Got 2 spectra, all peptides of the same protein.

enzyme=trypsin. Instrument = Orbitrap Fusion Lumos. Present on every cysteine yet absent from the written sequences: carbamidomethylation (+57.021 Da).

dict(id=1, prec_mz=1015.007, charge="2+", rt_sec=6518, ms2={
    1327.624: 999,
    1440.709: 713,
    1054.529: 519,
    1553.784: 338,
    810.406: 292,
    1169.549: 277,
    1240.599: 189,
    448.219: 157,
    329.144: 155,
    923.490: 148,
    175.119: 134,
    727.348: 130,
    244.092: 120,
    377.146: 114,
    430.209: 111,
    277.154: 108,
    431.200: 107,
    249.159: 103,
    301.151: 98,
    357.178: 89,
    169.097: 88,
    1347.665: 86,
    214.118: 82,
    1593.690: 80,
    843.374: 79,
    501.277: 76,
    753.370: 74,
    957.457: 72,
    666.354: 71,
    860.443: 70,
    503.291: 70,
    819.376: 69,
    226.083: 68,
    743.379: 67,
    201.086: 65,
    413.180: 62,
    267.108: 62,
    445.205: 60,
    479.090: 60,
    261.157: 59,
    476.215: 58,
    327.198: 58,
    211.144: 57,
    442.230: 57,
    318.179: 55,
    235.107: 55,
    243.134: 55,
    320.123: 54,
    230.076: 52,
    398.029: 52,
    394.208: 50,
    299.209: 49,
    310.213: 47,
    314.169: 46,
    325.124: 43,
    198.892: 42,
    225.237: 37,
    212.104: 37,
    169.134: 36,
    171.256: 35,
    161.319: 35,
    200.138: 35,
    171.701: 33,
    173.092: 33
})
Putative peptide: FDGGVILSADMLGSYGSLAR (near certain, 99%)
Peak assignments: y13 (1327.62) | y14 (1440.71) | y10 (1054.53) | y15 (1553.78) | y8 (810.41) | y11 (1169.55) | y12 (1240.60) | a5 (448.22) | int(DGGV) (329.14) | y9 (923.49) | y1 (175.12) | b4 (377.15) | int(GGV) (214.12) | b10-H2O (957.46) | y6 (666.35) | b9 (860.44) | y5 (503.29) | b5 (476.22) | int(GGVI) (327.20) | a2 (235.11) | b3 (320.12) | int(DGG) (230.08)

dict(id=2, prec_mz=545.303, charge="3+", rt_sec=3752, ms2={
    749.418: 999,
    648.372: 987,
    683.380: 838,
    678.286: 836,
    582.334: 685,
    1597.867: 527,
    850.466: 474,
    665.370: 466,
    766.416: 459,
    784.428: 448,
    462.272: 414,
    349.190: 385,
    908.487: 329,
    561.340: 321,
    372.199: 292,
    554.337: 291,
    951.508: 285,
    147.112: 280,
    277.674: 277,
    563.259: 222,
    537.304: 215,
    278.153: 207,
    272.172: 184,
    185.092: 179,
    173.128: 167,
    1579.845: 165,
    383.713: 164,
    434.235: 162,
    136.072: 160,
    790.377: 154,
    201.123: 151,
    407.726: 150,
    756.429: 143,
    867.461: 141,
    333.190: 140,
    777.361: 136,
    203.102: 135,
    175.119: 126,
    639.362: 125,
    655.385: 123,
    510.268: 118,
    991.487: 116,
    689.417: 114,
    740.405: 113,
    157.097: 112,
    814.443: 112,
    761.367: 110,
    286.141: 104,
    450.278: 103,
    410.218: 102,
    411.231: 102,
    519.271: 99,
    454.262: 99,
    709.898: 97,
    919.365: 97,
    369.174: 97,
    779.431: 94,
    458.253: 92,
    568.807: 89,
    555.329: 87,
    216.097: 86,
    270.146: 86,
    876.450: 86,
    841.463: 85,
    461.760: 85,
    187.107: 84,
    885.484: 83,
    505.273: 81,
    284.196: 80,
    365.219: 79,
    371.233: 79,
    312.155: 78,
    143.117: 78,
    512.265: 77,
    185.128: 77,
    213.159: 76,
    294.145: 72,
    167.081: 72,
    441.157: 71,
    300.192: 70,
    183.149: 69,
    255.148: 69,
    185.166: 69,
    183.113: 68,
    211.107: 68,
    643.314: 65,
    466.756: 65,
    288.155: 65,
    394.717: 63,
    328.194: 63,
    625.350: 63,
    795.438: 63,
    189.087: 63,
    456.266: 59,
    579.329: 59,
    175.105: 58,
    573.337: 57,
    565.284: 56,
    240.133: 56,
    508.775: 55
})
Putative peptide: SQRPITTTTSVLAMK (near certain, 99%)
Peak assignments: y7 (749.42) | y6 (648.37) | b6 (683.38) | b5 (582.33) | y8 (850.47) | b6-H2O (665.37) | b7-H2O (766.42) | b7 (784.43) | y4 (462.27) | y3 (349.19) | y5 (561.34) | b3 (372.20) | a5 (554.34) | y9 (951.51) | y1 (147.11) | y2 (278.15) | int(TT-H2O) (185.09) | b7-H2O++ (383.71) | b8-H2O++ (434.24) | a7 (756.43) | b8-H2O (867.46) | b6-H2O++ (333.19) | int(TT) (203.10) | a6 (655.39) | y13++ (709.90) | b2 (216.10) | int(SV) (187.11) | b8 (885.48) | int(VLA) (284.20) | int(LA) (185.13) | int(VL) (213.16) | int(SVL) (300.19) | int(VL-CO) (185.17) | int(TSV) (288.16) | int(TS) (189.09) | int(TT-CO) (175.11)

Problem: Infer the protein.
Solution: Proteasome subunit beta (g.25337, A0A1B6GG72, Cuerna arida).

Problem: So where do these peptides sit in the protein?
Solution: SQRPITTTTSVLAMK (43-57), FDGGVILSADMLGSYGSLAR (58-77).

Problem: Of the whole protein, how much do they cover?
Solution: Coverage = 35/257 residues = 14%.